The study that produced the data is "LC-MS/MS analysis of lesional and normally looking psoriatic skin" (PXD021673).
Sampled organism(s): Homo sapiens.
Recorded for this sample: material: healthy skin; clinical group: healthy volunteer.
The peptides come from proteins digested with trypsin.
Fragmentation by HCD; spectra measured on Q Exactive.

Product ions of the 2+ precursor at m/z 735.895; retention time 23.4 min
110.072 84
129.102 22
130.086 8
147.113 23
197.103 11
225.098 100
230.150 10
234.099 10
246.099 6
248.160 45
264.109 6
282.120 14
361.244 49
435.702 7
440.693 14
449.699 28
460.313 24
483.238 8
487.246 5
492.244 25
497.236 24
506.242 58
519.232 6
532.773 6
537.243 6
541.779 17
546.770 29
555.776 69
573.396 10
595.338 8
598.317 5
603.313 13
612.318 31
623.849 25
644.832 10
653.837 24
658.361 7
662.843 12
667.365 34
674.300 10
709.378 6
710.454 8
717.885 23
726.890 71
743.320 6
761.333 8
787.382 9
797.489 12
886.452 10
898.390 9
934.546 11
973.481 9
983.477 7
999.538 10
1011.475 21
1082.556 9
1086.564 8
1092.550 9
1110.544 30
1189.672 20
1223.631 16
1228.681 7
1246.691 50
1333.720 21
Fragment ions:
y1 +K 147.113
y2 +T 248.160
y3 +L 361.244
y4 +V 460.313
y5 +L 573.396
y6 +H 710.454
y7 +S 797.489
y8 +H 934.546
y11 +PGT 1189.672
y11^2 595.338
y12 +G 1246.691
y12^2 623.849
y13 +S 1333.720
y13^2 667.365
b2 +HS 225.098
b3 +G 282.120
b6 +PGT 537.243
b7 +H 674.300
b8 +S 761.333
b9 +H 898.390
b9^2 449.699
b10 +L 1011.475
b10^2 506.242
b11 +V 1110.544
b11^2 555.776
b12 +L 1223.631
b12^2 612.318
b13^2 +T 662.843
y1-H2O 129.102
y1-NH3 130.086
y2-H2O 230.150
y12-H2O 1228.681
y13-H2O^2 658.361
b3-H2O 264.109
b6-H2O 519.232
b8-H2O 743.320
b9-H2O^2 440.693
b10-H2O^2 497.236
b11-H2O^2 546.770
b12-H2O^2 603.313
b13-H2O^2 653.837
a2 197.103
a10 983.477
a11 1082.556
precursor-H2O^2 726.890
immonium H 110.072
Proposed sequence: HSGPGTHSHLVLTK
Certainty: near certain, 99%
Modifications: none | Chemical formula: C64H103N21O19 | Intensity explained: 86% | Bonds covered: 11 of 13 | Protein match: Olfactomedin-like protein 1 (OLFML1, Q6UWY5) | Residues: 283-296 | Species: Homo sapiens